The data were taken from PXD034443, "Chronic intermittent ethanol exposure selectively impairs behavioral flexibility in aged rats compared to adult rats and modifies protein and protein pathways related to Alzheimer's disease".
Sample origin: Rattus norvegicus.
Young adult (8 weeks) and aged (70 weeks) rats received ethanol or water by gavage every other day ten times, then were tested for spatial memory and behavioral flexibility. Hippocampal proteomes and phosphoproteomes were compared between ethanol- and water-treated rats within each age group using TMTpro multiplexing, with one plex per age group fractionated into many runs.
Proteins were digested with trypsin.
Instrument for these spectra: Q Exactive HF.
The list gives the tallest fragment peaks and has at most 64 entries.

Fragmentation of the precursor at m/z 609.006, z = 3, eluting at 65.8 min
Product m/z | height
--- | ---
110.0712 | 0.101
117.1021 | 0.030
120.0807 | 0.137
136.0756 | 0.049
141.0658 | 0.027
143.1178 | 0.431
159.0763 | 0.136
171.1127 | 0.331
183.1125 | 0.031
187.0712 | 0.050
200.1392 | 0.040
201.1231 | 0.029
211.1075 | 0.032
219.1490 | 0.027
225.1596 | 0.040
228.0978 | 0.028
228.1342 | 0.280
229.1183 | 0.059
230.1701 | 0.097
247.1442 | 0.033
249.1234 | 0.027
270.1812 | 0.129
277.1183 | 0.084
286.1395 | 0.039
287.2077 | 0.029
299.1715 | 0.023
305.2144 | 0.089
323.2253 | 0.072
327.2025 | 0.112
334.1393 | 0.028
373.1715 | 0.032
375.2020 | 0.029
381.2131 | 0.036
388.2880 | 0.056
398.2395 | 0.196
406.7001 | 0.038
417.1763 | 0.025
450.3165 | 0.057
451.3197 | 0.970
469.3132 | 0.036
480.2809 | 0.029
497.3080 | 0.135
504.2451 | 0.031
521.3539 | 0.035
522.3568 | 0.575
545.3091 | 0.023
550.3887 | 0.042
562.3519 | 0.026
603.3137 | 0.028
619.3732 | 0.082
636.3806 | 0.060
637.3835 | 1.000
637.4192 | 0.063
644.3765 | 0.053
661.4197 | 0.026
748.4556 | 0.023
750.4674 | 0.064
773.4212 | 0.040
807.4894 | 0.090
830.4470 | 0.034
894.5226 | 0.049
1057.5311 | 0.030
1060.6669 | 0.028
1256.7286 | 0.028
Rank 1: AVVQVFEGTSGIDAK[TMTpro] - 0.99
Molecular formula: C75[13C]7H134N18[15N]2O26
Matched intensity: 84%
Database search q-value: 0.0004
Measured neutral mass: 1823.996 Da
Order not fixed by the main ion series: A1-V2
Annotated peaks: 120.0807 is Imm-F; 141.0658 is internal GT-H2O; 143.1178 is a2; 159.0763 is internal GT; 171.1127 is b2; 187.0712 is internal EG; 200.1392 is internal VQ-CO; 201.1231 is internal ID-CO; 219.1490 is internal VF-CO; 228.1342 is internal VQ; 229.1183 is internal ID; 247.1442 is internal VF; 249.1234 is internal FE-CO; 270.1812 is b3; 277.1183 is internal FE; 286.1395 is internal GID; 305.2144 is cleaved tag; 327.2025 is internal VVQ; 334.1393 is internal FEG; 373.1715 is internal SGID; 375.2020 is internal QVF; 381.2131 is b4-NH3; 398.2395 is b4; 451.3197 is y1; 469.3132 is a5; 480.2809 is b5-NH3; 497.3080 is b5; 504.2451 is internal QVFE; 522.3568 is y2; 619.3732 is y3-H2O; 637.3835 is y3; 644.3765 is b6; 750.4674 is y4; 773.4212 is b7; 807.4894 is y5; 830.4470 is b8; 894.5226 is y6; 1057.5311 is b11-H2O